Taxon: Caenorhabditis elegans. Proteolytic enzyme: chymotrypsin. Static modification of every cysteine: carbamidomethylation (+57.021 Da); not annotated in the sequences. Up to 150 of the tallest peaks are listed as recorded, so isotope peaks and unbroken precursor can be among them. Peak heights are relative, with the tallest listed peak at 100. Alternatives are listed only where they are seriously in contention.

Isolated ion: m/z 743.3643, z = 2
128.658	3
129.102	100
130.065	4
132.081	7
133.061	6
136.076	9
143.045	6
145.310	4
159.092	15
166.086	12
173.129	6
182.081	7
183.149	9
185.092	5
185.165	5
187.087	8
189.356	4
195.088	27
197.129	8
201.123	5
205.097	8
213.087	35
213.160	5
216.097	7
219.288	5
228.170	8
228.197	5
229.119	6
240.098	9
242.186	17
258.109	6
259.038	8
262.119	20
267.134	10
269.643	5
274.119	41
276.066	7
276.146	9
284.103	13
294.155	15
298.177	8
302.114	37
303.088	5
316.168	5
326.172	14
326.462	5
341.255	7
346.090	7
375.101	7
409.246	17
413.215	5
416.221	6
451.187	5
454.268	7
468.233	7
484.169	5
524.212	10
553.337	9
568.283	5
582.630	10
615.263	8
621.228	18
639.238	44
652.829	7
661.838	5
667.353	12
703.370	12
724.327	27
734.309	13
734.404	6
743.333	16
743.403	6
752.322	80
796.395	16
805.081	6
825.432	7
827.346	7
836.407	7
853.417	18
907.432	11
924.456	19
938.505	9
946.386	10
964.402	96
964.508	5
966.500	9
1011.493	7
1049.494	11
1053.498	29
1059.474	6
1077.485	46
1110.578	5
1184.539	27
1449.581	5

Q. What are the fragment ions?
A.
y(1): 182.081
y(3): 409.246
y(6): 734.404
b(2): 195.088
b(3): 294.155
b(5): 524.212
b(6): 639.238
b(7): 752.322
b(9): 964.402
b(10): 1077.485
b(12)^2+: 652.829
b(3)-H2O: 276.146
b(6)-H2O: 621.228
b(7)-H2O: 734.309
b(9)-H2O: 946.386
b(10)-H2O: 1059.474
a(7): 724.327
a(10): 1049.494
internal DLP: 326.172
internal IKV: 341.255
internal DDD: 346.090
internal PDIK: 454.268
internal PDIKV: 553.337
immonium Y: 136.076

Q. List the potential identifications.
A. {"HGVDDDLPDIKVY": 0.99}

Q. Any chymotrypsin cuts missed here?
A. It has none.